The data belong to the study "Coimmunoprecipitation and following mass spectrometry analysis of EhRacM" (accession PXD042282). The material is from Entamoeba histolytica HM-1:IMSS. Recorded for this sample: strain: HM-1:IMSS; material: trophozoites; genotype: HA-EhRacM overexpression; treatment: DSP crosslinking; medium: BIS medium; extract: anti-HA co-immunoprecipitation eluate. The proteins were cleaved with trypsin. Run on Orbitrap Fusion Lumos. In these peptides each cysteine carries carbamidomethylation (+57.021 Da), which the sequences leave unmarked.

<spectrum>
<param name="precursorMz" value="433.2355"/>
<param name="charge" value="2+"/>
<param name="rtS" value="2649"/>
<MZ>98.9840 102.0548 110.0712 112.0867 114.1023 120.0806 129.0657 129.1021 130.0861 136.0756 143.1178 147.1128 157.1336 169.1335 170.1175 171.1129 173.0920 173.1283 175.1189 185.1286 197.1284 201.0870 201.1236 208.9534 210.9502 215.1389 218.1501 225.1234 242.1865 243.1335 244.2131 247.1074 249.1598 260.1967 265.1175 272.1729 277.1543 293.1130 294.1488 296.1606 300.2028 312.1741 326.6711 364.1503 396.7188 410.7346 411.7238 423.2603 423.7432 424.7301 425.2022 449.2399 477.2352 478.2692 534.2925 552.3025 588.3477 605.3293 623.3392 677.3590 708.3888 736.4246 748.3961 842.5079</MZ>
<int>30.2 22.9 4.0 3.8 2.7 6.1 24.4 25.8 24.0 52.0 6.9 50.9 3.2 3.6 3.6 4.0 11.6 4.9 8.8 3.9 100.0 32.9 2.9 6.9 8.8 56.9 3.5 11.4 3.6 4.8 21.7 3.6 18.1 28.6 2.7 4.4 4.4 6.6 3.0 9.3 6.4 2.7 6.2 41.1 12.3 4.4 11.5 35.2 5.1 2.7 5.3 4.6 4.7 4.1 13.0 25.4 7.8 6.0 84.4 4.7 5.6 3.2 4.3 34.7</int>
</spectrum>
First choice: EIAEYIK
Est. probability: 99%
Modified residues: none; Elemental formula: C40H64N8O13; Intensity explained: 62%; Bonds covered: 6 of 6; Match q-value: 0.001; Observed mass: 864.456 Da; Order taken from the database: none
Labelled peaks:
y1: 147.1128
y2: 260.1967
y3: 423.2603
y4: 552.3025
y5: 623.3392
y5++: 312.1741
y6: 736.4246
b2: 243.1335
y1-H2O: 129.1021
y1-NH3: 130.0861
y2-H2O: 242.1865
y4-H2O: 534.2925
y5-H2O: 605.3293
b2-H2O: 225.1234
b3-H2O: 296.1606
b4-H2O: 425.2022
a1: 102.0548
a2: 215.1389
int. IA-CO: 157.1336
int. AE-CO: 173.0920
int. IA: 185.1286
int. AE: 201.0870
int. YI-CO: 249.1598
int. EY-CO: 265.1175
int. YI: 277.1543
int. EY: 293.1130
int. AEY: 364.1503
int. IAEY: 477.2352
Imm-Y: 136.0756